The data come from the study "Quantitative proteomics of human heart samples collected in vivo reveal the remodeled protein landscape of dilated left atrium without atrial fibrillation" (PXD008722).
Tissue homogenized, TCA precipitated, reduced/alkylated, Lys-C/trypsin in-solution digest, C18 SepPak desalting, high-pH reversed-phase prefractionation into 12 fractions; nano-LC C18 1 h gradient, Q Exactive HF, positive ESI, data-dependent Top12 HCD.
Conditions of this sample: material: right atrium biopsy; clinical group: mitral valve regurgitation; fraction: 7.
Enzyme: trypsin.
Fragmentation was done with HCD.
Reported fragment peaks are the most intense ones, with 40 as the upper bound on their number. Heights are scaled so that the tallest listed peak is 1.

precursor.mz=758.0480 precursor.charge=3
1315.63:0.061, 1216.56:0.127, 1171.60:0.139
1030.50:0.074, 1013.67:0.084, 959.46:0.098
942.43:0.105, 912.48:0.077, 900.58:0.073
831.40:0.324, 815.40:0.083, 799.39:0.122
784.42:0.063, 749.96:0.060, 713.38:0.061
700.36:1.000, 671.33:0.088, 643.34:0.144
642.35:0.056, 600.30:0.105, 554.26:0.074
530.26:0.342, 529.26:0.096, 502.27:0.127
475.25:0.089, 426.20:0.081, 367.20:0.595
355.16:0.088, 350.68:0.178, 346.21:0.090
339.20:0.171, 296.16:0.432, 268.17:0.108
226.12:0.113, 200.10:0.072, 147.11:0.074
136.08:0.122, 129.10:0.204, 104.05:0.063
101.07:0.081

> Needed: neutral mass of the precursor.
In daltons, 2271.122, from (m/z − 1.00728) × 3.

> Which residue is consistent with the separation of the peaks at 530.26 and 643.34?
Spacing 113.08 -> leucine or isoleucine (L/I), residue mass 113.08.

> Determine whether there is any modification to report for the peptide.
Yes, the peptide has cyclisation to pyroglutamate on the N-terminus.

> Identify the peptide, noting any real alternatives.
1) [-17.0265]-QLAAYIADKVDAAQMPQEAQK, 0.99

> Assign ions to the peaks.
147.11 y1, 346.21 y3, 475.25 y4, 700.36 y6, 350.68 y6^2+, 831.40 y7, 959.46 y8, 1030.50 y9, 1216.56 y11, 1315.63 y12, 815.40 y15^2+, 296.16 b3, 367.20 b4, 530.26 b5, 643.34 b6, 1171.60 b11, 129.10 y1-H2O, 942.43 y8-NH3, 268.17 a3, 339.20 a4, 502.27 a5, 200.10 int. AQ, 226.12 int. PQ, 355.16 int. PQE, 426.20 int. PQEA, 554.26 int. PQEAQ, 101.07 immonium Q, 104.05 immonium M, 136.08 immonium Y

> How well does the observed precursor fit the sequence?
Since the calculated m/z is 758.0475, the error works out to +0.7 ppm.

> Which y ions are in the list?
y1, y3, y4, y6, y7, y8, y9, y11, y12 and y15.